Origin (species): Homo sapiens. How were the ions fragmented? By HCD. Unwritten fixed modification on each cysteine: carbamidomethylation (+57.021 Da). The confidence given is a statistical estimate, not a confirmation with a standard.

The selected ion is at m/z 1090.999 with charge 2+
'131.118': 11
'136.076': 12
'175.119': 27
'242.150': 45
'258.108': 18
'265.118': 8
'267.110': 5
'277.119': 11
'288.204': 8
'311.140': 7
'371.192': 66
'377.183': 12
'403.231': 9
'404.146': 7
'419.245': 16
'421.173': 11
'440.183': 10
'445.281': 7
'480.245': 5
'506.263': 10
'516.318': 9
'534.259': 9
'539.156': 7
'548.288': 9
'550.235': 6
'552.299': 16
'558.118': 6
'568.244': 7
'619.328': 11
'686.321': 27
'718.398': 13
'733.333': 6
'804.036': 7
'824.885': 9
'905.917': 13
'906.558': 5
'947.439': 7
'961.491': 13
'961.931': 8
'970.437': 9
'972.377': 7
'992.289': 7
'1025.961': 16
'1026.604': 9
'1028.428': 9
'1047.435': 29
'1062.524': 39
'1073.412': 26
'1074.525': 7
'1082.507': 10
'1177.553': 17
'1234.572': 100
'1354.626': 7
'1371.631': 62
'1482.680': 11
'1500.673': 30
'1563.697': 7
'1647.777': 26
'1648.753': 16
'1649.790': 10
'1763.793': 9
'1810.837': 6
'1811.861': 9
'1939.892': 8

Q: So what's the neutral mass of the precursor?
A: 2179.983 Da, where the mass equals 2 times (m/z − 1.00728).

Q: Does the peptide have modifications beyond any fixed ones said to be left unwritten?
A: No modification to report.

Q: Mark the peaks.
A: y11 = 1234.572, b3 = 371.192, y12 = 1371.631, b2 = 242.150, y9 = 1062.524, y13 = 1500.673, y12^2+ = 686.321, y1 = 175.119, int QE = 258.108, y10 = 1177.553, y17-NH3^2+ = 1025.961, y3 = 419.245, y6 = 718.398, y15^2+ = 905.917, y8 = 961.491, immonium Y = 136.076, int FE = 277.119, y5 = 619.328, y13-H2O = 1482.680, int QEY = 421.173, a4 = 506.263, int EYF = 440.183, precursor-NH3^2+ = 1082.507, y4 = 548.288, y16^2+ = 970.437, b4 = 534.259, y2 = 288.204, y16-NH3^2+ = 961.931, y12-NH3 = 1354.626, int QEYF = 568.244, int YF = 311.140, b7 = 947.439, y15 = 1810.837, int EH = 267.110

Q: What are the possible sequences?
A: IQEYFEHGDTNEVAEMLR [99%]

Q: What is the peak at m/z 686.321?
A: mz=686.321; ion=y12^2+; description=the last 12 residues (HGDTNEVAEMLR), charge 2+

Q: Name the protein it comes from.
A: Programmed cell death protein 4 (PDCD4, Q53EL6), residues 172 to 189.